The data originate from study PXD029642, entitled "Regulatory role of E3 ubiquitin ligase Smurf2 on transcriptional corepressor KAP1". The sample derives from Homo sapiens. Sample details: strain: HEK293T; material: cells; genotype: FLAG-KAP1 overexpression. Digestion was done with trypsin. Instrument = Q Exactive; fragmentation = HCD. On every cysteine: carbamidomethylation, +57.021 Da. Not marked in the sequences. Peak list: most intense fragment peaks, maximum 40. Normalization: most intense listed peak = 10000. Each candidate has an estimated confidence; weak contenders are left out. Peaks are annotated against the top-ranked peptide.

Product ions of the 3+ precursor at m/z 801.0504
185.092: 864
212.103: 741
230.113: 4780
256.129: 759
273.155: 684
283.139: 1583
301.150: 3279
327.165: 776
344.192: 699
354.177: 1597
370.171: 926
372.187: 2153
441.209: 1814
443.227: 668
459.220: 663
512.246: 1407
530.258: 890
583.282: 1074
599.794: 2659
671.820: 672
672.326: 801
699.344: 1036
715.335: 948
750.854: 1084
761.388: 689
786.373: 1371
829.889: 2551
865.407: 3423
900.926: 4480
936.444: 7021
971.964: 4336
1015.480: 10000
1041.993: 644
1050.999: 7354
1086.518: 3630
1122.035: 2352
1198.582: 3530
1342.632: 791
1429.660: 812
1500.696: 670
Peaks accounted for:
761.388 y8
1198.582 y13
599.794 y13^2
1342.632 y15
671.820 y15^2
1429.660 y16
715.335 y16^2
1500.696 y17
750.854 y17^2
786.373 y18^2
829.889 y19^2
865.407 y20^2
900.926 y21^2
936.444 y22^2
971.964 y23^2
1015.480 y24^2
1050.999 y25^2
1086.518 y26^2
1122.035 y27^2
230.113 b3
301.150 b4
372.187 b5
459.220 b6
530.258 b7
672.326 b9
1041.993 y25-H2O^2
212.103 b3-H2O
283.139 b4-H2O
354.177 b5-H2O
441.209 b6-H2O
512.246 b7-H2O
583.282 b8-H2O
273.155 a4
344.192 a5
185.092 internal-SP
Sequence: SAAAASAAAASAASGSPGPGEGSAGGEKR (99%)
Formula: C95H157N33O40
Calculated mass: 2400.1266 Da
Mass error: +1.2 ppm
Matched intensity: 95%
Cleavages seen: 15 of 28
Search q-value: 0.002
From protein: Transcription intermediary factor 1-beta (TRIM28, Q13263)
Residues: 4-32
Species: Homo sapiens
Measured neutral mass: 2400.129 Da